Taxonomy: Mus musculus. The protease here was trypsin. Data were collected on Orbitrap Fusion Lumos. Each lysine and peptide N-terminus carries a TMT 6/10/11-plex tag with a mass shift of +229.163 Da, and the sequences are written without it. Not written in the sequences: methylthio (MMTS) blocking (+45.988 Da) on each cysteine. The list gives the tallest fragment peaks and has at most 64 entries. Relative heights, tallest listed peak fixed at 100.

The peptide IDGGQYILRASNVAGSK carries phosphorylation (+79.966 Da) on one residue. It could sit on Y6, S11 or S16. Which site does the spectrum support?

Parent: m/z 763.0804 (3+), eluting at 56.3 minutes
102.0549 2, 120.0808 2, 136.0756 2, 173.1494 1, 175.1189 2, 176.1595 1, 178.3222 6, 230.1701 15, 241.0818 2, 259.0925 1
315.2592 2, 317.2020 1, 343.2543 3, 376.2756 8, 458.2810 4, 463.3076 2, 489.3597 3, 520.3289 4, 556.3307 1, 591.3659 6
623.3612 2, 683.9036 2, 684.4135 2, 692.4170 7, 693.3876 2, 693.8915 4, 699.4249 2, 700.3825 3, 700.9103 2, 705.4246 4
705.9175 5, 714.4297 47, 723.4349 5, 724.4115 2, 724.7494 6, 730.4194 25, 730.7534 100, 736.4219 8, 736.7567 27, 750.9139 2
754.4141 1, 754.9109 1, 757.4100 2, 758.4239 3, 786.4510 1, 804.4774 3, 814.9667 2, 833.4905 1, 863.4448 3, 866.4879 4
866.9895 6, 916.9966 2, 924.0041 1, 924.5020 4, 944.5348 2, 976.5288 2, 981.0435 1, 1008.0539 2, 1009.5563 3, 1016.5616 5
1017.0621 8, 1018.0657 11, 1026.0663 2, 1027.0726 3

Result: site S11, IDGGQYILRAS[Phospho]NVAGSK. What is seen for b9^2 at 623.3612, b6 at 863.4448 and b7 at 976.5288 fits S11 and does not fit Y6. The observation of y3 at 520.3289, y4 at 591.3659 and y6 at 804.4774 is consistent with S11 and inconsistent with S16.

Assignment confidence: very high
Identified fragments: 136.08: Imm-Y; 230.17: tag ion; 315.26: a1; 343.25: b1; 376.28: y1; 458.28: b2; 463.31: y2; 520.33: y3; 591.37: y4; 623.36: b9^2; 693.39: b11-H3PO4^2; 700.38: b5; 730.42: parent-H3PO4^3; 757.41: parent-NH3^3; 804.48: y6; 863.44: b6; 866.49: y15-H3PO4^2; 866.99: y15-H3PO4^2 isotope; 924.00: y16-H3PO4^2; 944.53: y8-H3PO4; 976.53: b7